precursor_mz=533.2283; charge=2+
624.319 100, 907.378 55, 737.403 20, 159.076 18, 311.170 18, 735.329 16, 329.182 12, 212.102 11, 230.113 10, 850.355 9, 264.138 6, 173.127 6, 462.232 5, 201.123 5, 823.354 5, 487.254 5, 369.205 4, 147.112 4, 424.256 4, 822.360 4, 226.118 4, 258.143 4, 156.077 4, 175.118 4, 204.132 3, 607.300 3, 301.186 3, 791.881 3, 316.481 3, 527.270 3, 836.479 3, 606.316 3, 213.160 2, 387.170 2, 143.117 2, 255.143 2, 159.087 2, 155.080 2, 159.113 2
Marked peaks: 147.11 -> y1, 462.23 -> y3, 735.33 -> y6, 850.36 -> y7, 907.38 -> y8, 159.08 -> b2, 258.14 -> y2-H2O
Rank 1: SAGDGTDWEK (very strong)
Mods: none | Error: +0.9 ppm | Share of listed intensity explained: 30% | Backbone bonds with an ion: 5 of 9 | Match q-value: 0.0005 | Protein: Striatin (STRN, O43815) | Position in protein: 303-312 | Residues whose order the peaks leave open: S1-A2, G5-D7, W8-E9

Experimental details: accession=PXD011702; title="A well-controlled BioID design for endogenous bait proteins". The analysed material came from Homo sapiens. Sample conditions: strain: HCT116; material: cells; treatment: doxorubicin and biotin; dose: doxorubicin 1 µM; biotin 50 µM; time: 24 h; medium: McCoy's 5A with dialyzed FBS; extract: streptavidin enrichment of biotinylated proteins. Proteins were proteolysed with trypsin. Acquisition instrument: Q Exactive. Charge deconvolution was applied to those fragments whose charge was readable.